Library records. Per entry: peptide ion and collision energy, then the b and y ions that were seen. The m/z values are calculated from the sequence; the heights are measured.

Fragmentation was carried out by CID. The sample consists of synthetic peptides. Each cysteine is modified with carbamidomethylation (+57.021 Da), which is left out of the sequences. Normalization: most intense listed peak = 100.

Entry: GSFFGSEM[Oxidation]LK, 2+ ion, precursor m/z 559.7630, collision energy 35
260.197, 3 = y2+
292.129, 13 = b3+
407.232, 5 = y3+
414.202, 6 = y7++
439.198, 25 = b4+
487.736, 63 = y8++
496.219, 7 = b5+
531.252, 9 = y9++
536.275, 10 = y4+
583.251, 3 = b6+
623.307, 18 = y5+
680.328, 100 = y6+
712.294, 2 = b7+
827.397, 50 = y7+
859.329, 3 = b8+
972.413, 11 = b9+
974.465, 3 = y8+

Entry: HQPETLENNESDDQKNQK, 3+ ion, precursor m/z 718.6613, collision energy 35
266.125, 8 = b2+
389.214, 2 = y3+
475.222, 1 = b8++
481.731, 2 = y8++
517.309, 3 = y4+
532.244, 1 = b9++
546.252, 1 = y9++
596.765, 1 = b10++
603.273, 2 = y10++
640.281, 2 = b11++
645.368, 6 = y5+
660.295, 3 = y11++
697.795, 2 = b12++
706.352, 5 = b6+
760.395, 1 = y6+
781.358, 3 = y13++
831.882, 3 = y14++
835.394, 2 = b7+
875.422, 2 = y7+
944.930, 100 = y16++
949.437, 2 = b8+
962.454, 2 = y8+
1004.436, 2 = b17++
1008.959, 4 = y17++
1192.523, 1 = b10+
1319.582, 1 = y11+
1509.609, 1 = b13+

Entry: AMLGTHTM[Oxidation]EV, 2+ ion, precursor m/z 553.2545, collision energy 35
203.085, 22 = b2+
247.129, 6 = y2+
316.169, 12 = b3+
373.190, 3 = b4+
394.164, 9 = y3+
430.194, 6 = b8++
452.216, 62 = y8++
474.238, 3 = b5+
495.212, 100 = y4+
517.736, 11 = y9++
611.297, 6 = b6+
632.271, 5 = y5+
712.345, 4 = b7+
733.319, 6 = y6+
790.340, 53 = y7+
859.380, 27 = b8+
903.424, 60 = y8+
988.423, 12 = b9+

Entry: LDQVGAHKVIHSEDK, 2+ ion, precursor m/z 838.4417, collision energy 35
262.140, 5 = y2+
357.177, 7 = b3+
391.182, 5 = y3+
425.233, 2 = b8++
456.245, 2 = b4+
478.214, 17 = y4+
513.267, 2 = b5+
582.312, 2 = y10++
584.304, 3 = b6+
599.838, 3 = b11++
610.823, 3 = y11++
615.273, 31 = y5+
643.354, 7 = b12++
660.357, 10 = y12++
707.875, 19 = b13++
721.363, 17 = b7+
724.386, 32 = y13++
728.357, 25 = y6+
765.389, 100 = b14++
781.900, 14 = y14++
827.426, 17 = y7+
849.458, 8 = b8+
948.526, 15 = b9+
955.521, 19 = y8+
1061.610, 37 = b10+
1092.580, 27 = y9+
1163.617, 7 = y10+
1198.669, 20 = b11+
1220.638, 20 = y11+
1285.701, 5 = b12+
1319.707, 3 = y12+
1414.744, 7 = b13+

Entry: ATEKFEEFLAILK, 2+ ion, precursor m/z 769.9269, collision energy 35
260.197, 10 = y2+
302.135, 2 = b3+
373.281, 7 = y3+
430.230, 8 = b4+
444.318, 16 = y4+
491.729, 1 = b8++
548.271, 6 = b9++
557.402, 8 = y5+
577.298, 19 = b5+
583.790, 14 = b10++
619.363, 34 = y10++
640.332, 6 = b11++
683.884, 18 = y11++
696.874, 1 = b12++
704.471, 24 = y6+
706.341, 12 = b6+
734.408, 10 = y12++
833.513, 23 = y7+
835.383, 9 = b7+
962.556, 54 = y8+
982.452, 6 = b8+
1095.536, 11 = b9+
1109.624, 100 = y9+
1166.573, 25 = b10+
1237.719, 9 = y10+
1279.657, 23 = b11+
1366.762, 3 = y11+
1392.741, 11 = b12+

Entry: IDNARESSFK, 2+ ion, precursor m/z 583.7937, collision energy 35
229.118, 1 = b2+
294.181, 4 = y2+
343.161, 1 = b3+
381.213, 2 = y3+
412.717, 1 = y7++
468.245, 10 = y4+
469.738, 100 = y8++
527.252, 10 = y9++
570.299, 3 = b5+
597.288, 2 = y5+
699.342, 9 = b6+
753.389, 2 = y6+
786.374, 4 = b7+
824.426, 2 = y7+
873.406, 11 = b8+
938.469, 4 = y8+
1020.474, 23 = b9+
1053.496, 3 = y9+

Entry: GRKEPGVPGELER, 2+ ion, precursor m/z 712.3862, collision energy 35
214.130, 3 = b2+
342.225, 16 = b3+
362.709, 1 = b7++
400.219, 2 = y7++
417.246, 16 = y3+
471.267, 24 = b4+
560.809, 3 = b11++
568.320, 2 = b5+
603.310, 3 = y5+
605.825, 3 = y11++
625.342, 6 = b6+
683.875, 8 = y12++
700.362, 28 = y6+
724.410, 17 = b7+
799.431, 3 = y7+
856.452, 3 = y8+
878.484, 2 = b9+
953.505, 100 = y9+
1007.527, 18 = b10+
1082.548, 8 = y10+
1120.611, 2 = b11+
1210.643, 14 = y11+
1249.654, 22 = b12+

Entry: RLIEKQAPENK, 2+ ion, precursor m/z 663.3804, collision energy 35
261.156, 31 = y2+
270.192, 3 = b2+
320.711, 3 = b5++
383.277, 28 = b3+
420.259, 3 = b7++
468.785, 11 = b8++
472.246, 6 = y8++
487.251, 56 = y4+
512.319, 28 = b4+
533.306, 22 = b9++
558.288, 14 = y5+
590.328, 28 = b10++
640.414, 33 = b5+
686.347, 8 = y6+
768.473, 25 = b6+
814.442, 14 = y7+
839.510, 100 = b7+
936.562, 8 = b8+
943.484, 6 = y8+
1065.605, 25 = b9+
1169.652, 6 = y10+
1179.648, 6 = b10+